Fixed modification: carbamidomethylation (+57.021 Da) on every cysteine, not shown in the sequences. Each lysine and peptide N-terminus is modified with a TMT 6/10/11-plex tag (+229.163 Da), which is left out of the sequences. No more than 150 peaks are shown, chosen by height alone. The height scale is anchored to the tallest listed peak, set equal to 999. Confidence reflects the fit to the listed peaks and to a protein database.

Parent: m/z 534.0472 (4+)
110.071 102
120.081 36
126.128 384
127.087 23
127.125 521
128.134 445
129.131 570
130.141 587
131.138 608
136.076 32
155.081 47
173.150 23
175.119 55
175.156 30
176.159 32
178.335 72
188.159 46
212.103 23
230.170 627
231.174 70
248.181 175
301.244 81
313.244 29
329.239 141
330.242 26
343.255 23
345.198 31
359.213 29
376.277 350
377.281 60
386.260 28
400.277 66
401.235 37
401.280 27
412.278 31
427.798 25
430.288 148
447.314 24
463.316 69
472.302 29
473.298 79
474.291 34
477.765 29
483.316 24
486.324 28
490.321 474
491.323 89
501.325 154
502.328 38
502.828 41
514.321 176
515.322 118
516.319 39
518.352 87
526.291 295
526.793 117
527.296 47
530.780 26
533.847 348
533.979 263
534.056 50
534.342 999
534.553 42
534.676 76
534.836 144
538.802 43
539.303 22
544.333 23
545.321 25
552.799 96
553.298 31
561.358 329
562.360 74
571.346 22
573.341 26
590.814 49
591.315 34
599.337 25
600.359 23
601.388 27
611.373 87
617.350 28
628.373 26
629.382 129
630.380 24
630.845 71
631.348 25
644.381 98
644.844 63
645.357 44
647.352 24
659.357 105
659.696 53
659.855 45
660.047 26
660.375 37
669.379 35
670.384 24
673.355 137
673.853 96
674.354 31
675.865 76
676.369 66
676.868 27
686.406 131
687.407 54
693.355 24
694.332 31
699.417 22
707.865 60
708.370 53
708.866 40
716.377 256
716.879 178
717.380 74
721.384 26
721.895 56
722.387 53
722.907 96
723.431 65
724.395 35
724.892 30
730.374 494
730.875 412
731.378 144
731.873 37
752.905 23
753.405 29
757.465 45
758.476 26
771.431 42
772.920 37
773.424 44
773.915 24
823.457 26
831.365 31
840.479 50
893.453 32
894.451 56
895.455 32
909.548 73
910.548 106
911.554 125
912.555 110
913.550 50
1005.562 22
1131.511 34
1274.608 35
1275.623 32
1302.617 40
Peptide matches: unassigned

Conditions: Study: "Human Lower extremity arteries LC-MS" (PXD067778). Sample species: Homo sapiens. The sample: material: lower extremity artery. Proteolysis: trypsin. MS/MS on TripleTOF 5600, fragmentation by HCD.